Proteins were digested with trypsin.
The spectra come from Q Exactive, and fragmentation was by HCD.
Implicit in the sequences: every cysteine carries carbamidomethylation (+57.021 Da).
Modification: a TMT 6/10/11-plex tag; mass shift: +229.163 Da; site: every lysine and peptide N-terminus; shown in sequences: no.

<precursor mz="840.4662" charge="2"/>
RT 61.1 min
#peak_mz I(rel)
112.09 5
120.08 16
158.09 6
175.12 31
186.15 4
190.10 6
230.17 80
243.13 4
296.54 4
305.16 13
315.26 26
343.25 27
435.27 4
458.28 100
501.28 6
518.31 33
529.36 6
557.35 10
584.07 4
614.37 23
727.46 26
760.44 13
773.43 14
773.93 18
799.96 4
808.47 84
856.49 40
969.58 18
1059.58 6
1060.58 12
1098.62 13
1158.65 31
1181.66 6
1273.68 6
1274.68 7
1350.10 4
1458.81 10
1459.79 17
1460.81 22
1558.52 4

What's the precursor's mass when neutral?
The calculation (m/z − 1.00728) × 2 returns 1678.918 Da.

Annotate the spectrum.
175.12 y(1) | 435.27 y(3) | 343.25 b(1) | 458.28 b(2) | 557.35 b(3) | 614.37 b(4) | 727.46 b(5) | 856.49 b(6) | 969.58 b(7) | 1098.62 b(8) | 158.09 y(1)-17 | 305.16 y(2)-17 | 518.31 y(4)-64 | 760.44 y(6)-64 | 1059.58 y(9)-64 | 1158.65 y(10)-64 | 1273.68 y(11)-64 | 1181.66 b(9)-64 | 315.26 a(1) | 529.36 a(3) | 808.47 prec-64^2 | 243.13 int. LE | 112.09 Imm-R-17 | 120.08 Imm-F | 230.17 whole tag | 1274.68 y(11)-64 M+1

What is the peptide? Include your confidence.
LDVGLELEM[Oxidation]LFR
Match probability: 0.99
Close rivals: nothing close

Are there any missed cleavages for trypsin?
No missed cleavages.

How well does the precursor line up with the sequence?
The calculated m/z comes out at 840.4656, for an error of +0.7 ppm.